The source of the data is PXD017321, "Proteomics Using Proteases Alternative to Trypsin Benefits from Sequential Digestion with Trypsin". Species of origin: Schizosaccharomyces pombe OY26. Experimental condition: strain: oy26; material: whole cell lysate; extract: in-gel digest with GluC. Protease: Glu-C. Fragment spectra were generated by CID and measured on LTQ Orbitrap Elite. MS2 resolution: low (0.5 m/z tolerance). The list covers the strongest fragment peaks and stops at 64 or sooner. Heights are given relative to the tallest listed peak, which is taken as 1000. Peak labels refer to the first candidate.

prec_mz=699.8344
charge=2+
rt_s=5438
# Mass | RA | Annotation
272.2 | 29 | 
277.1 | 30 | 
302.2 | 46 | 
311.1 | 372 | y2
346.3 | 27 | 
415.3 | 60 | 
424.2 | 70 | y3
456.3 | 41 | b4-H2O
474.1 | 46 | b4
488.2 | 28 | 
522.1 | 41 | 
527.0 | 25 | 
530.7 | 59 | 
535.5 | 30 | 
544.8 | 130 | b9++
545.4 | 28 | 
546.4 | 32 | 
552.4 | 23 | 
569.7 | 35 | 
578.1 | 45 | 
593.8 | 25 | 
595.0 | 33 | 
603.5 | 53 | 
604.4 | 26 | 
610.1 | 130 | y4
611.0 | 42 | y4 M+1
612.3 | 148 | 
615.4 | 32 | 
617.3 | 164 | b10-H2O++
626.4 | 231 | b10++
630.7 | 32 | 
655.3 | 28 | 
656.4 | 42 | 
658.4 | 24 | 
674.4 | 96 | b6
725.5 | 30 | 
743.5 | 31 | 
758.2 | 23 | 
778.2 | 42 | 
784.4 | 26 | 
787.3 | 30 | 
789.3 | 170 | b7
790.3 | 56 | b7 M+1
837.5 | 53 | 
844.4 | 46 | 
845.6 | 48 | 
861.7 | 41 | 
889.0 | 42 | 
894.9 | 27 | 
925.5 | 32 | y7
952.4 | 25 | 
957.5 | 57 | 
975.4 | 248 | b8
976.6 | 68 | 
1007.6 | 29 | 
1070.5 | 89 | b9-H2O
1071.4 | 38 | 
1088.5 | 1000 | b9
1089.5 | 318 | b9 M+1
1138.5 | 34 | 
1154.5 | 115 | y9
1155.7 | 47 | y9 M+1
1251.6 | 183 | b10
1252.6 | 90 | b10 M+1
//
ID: MLTKAEDWLYE
Estimated probability: 0.99
Lower-ranked matches: none found
Mods: none | Elemental formula: C64H95N13O20S | Cleavages seen: 7 of 10 | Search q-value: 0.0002 | From protein: Heat shock protein homolog pss1 (pss1, O59838) | Protein's organism: Schizosaccharomyces pombe | Neutral mass: 1397.654 Da | Residues whose order the peaks leave open: M1-L2, T3-K4, A5-E6